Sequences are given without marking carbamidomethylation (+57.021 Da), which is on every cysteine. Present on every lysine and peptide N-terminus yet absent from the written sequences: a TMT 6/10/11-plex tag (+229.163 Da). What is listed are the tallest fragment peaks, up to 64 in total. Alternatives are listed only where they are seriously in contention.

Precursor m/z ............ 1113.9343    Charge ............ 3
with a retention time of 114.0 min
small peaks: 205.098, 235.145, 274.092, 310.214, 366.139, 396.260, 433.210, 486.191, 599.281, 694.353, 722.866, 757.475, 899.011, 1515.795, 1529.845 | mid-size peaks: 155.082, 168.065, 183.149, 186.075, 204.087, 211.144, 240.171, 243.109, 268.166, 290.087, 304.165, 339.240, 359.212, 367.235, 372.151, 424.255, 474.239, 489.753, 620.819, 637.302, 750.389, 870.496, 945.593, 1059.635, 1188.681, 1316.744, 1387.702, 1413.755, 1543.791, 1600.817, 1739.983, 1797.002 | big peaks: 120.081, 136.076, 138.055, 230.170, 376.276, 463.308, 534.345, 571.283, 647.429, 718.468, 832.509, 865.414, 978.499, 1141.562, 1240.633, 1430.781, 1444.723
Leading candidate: EDYLDIYVFGVGPLVNQENINALASK 99%
Modified residues: only the fixed ones; Chemical formula: C147[13C]8H241N33[15N]2O46; Share of listed intensity explained: 84%; Cleavages seen: 24 of 25; Species: Bos taurus; Precursor neutral mass: 3338.781 Da; Residues the ladder does not order: P13-L14
What each peak is: [(865.414, "b5+"), (978.499, "b6+"), (136.076, "Imm-Y"), (1141.562, "b7+"), (534.345, "y3+"), (832.509, "y6+"), (463.308, "y2+"), (1240.633, "b8+"), (647.429, "y4+"), (1430.781, "y11+"), (230.170, "whole tag"), (376.276, "y1+"), (718.468, "y5+"), (120.081, "Imm-F"), (1444.723, "b10+"), (155.082, "internal GP"), (474.239, "b2+"), (268.166, "internal GPL"), (1059.635, "y8+"), (183.149, "internal PL-CO"), (211.144, "internal PL"), (750.389, "b4+"), (1387.702, "b9+"), (1543.791, "b11+"), (1188.681, "y9+"), (637.302, "b3+"), (945.593, "y7+"), (1600.817, "b12+"), (1316.744, "y10+"), (243.109, "internal NQ"), (1413.755, "y11-NH3+"), (304.165, "internal VFG"), (367.235, "internal VGPL"), (1797.002, "y15+"), (870.496, "y14++"), (1739.983, "y14+"), (424.255, "internal PLVN"), (372.151, "internal NQE"), (359.212, "b1+"), (1529.845, "y12+"), (310.214, "internal PLV"), (205.098, "internal FG"), (1515.795, "a11+"), (486.191, "internal NQEN"), (899.011, "y15++")]

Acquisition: The sample was taken from Bos taurus. Sample details: material: serum; time: 12-24 h after calving; mixed groups: retained placenta and physiologic puerperium samples plus pooled internal standard. Protease for the digest: trypsin. MS used: Q Exactive.